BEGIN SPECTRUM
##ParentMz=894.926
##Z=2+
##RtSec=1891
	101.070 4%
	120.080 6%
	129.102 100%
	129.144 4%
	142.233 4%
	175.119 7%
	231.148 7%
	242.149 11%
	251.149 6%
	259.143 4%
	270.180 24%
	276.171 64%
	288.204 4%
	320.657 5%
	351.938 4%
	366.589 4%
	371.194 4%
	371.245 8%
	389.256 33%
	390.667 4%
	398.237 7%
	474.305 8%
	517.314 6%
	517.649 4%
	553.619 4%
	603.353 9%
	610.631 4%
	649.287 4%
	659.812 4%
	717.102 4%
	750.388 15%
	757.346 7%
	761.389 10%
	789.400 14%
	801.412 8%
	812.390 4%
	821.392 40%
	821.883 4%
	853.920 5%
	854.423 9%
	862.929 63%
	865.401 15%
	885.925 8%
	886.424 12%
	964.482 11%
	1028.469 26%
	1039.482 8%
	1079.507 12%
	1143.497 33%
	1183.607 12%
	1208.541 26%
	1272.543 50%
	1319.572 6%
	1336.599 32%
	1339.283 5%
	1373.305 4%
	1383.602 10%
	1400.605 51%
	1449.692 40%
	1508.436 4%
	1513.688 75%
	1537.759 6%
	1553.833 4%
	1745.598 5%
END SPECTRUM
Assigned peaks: [(175.119, "y1"), (288.204, "y2"), (474.305, "y4"), (603.353, "y5"), (750.388, "y6"), (865.401, "y7"), (1028.469, "y8"), (1143.497, "y9"), (1272.543, "y10"), (1400.605, "y11"), (1513.688, "y12"), (757.346, "y12^2"), (821.392, "y13^2"), (276.171, "b2"), (389.256, "b3"), (517.314, "b4"), (761.389, "b6"), (1039.482, "b8"), (801.412, "y7-CH4SO"), (1079.507, "y9-CH4SO"), (1208.541, "y10-CH4SO"), (1336.599, "y11-CH4SO"), (1449.692, "y12-CH4SO"), (789.400, "y13-CH4SO^2"), (812.390, "y13-H2O^2"), (259.143, "b2-NH3"), (371.245, "b3-H2O"), (862.929, "parent-CH4SO^2"), (885.925, "parent-H2O^2"), (886.424, "parent-NH3^2"), (242.149, "internal-LQ"), (371.194, "internal-LQE"), (101.070, "imm(Q)"), (120.080, "imm(F)")]
Candidate: FKLQEDYDM(+15.99)ESVLR (confidence 99%)
Formula: C78H121N19O27S; Calculated monoisotopic mass: 1787.8400 Da; Bond coverage: 12 of 13; From protein: Serpin B9 (SERPINB9, P50453); Position in protein: 272-285; Organism: Homo sapiens; Residues the ladder does not order: S11-V12

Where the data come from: Material from Homo sapiens was analysed. Protease for the digest: trypsin. The fragments were produced by HCD.